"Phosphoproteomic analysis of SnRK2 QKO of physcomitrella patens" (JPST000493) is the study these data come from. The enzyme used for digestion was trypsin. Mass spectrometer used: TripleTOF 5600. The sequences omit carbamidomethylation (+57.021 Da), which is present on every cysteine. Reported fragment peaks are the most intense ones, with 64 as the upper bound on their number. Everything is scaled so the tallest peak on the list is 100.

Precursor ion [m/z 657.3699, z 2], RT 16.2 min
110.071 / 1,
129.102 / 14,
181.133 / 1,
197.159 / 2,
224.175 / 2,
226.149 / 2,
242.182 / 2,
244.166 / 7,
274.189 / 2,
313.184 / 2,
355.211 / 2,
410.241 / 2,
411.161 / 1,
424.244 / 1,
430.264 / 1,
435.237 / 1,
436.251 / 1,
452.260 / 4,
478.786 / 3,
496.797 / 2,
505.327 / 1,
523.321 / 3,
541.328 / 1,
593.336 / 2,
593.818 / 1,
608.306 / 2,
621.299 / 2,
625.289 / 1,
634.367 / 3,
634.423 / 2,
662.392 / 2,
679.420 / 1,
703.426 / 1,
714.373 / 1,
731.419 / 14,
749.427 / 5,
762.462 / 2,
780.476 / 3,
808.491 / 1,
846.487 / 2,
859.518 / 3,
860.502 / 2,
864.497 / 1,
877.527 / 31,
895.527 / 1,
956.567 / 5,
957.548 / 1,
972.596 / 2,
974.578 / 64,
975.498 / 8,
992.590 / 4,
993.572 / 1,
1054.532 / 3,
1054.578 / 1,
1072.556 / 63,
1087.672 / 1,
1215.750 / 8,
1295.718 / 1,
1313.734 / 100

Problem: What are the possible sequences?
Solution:
1) KIPPTRPIS[Phospho]PK	0.99

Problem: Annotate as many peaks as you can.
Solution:
prec	1313.734
y9-H3PO4	974.578
y9	1072.556
y8-H3PO4	877.527
y1-H2O	129.102
y8	975.498
y2	244.166
int PPTR	452.260
y7-H3PO4	780.476
y5-H3PO4	523.321
y9-H2O	1054.532
b9-H3PO4	972.596
y5	621.299
int PPTRPI	662.392
b2-H2O	224.175
y3-H3PO4	313.184
b2	242.182
y10-H3PO4	1087.672
y6-H3PO4	679.420
y3	411.161

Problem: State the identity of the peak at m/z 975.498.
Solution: That's y8 at m/z 975.498, in other words the last 8 residues (PTRPISPK), charge 1+.

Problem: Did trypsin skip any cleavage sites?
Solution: Missed sites: 1, after K1.

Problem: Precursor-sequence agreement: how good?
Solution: With a calculated m/z of 657.3707, the error comes to -1.2 ppm.